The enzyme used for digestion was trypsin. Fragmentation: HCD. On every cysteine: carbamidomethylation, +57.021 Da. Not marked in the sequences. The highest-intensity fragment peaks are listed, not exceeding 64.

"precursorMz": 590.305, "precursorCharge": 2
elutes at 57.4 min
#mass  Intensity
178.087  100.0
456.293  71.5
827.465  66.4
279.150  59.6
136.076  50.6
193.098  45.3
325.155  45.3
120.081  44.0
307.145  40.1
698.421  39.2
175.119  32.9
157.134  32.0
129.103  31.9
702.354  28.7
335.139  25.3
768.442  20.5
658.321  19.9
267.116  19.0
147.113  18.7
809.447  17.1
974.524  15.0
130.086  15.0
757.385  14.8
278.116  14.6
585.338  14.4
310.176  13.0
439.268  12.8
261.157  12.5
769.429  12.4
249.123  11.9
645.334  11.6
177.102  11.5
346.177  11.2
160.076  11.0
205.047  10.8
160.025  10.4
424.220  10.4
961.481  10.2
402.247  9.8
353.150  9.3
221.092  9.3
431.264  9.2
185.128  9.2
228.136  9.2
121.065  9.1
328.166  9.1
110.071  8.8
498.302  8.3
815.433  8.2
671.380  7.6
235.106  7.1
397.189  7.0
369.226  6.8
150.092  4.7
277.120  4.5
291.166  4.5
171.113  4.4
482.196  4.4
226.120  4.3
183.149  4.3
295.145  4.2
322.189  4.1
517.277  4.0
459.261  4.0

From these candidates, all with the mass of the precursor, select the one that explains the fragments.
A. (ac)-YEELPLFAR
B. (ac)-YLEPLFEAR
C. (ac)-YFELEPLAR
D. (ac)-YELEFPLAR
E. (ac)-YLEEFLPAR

Select C ((ac)-YFELEPLAR). Matched b and y fragment ions: 2 for A, 2 for B, 8 for C, 3 for D and 3 for E.

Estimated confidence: 99%
Annotation: {"y1": 175.119, "y4": 456.293, "y5": 585.338, "y6": 698.421, "y7": 827.465, "y8": 974.524, "b2": 353.150, "b3": 482.196, "y4-NH3": 439.268, "y7-H2O": 809.447, "b2-H2O": 335.139, "a1": 178.087, "a2": 325.155, "internal-LA-CO": 157.134, "internal-LA": 185.128, "internal-FE-CO": 249.123, "internal-FE": 277.120, "Imm-F": 120.081, "Imm-Y": 136.076}